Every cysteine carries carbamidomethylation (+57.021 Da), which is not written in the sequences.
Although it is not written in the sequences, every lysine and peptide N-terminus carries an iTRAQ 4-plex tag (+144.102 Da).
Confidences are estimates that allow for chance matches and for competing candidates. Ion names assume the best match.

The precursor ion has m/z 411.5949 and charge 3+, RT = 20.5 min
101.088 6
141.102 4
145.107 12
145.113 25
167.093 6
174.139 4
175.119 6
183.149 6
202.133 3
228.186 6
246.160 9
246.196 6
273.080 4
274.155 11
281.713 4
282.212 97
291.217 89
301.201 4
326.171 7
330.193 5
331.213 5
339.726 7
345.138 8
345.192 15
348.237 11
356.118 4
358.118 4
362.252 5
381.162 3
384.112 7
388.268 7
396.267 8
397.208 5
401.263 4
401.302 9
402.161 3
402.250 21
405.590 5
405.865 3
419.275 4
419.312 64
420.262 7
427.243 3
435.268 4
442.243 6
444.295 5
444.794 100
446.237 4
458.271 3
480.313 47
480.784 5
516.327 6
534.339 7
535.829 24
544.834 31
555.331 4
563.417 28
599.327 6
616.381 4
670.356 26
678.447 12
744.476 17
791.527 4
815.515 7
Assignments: 291.217: y1 | 563.417: y2 | 282.212: y2++ | 678.447: y3 | 339.726: y3++ | 791.527: y4 | 396.267: y4++ | 444.794: y5++ | 480.313: y6++ | 274.155: b1 | 345.192: b2 | 442.243: b3 | 555.331: b4 | 670.356: b5 | 331.213: y3-NH3++ | 246.160: a1 | 405.590: p-H2O+++ | 326.171: internal PID | 397.208: internal APID
Shortlist:
* EAPIDKK [strong]
Modifications: only the fixed ones; Precursor mass error: +10.3 ppm; Bond coverage: 6 of 6; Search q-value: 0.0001; Precursor neutral mass: 1231.763 Da; Order not shown by the fragments: none

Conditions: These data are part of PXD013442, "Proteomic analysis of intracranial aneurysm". The biological source of the sample is Homo sapiens. Conditions of this sample: material: brain vessel tissue; groups in itraq mix: control and three intracranial aneurysm subgroups (pooled). The protease used was trypsin. MS2 spectra: HCD, acquired on LTQ Orbitrap.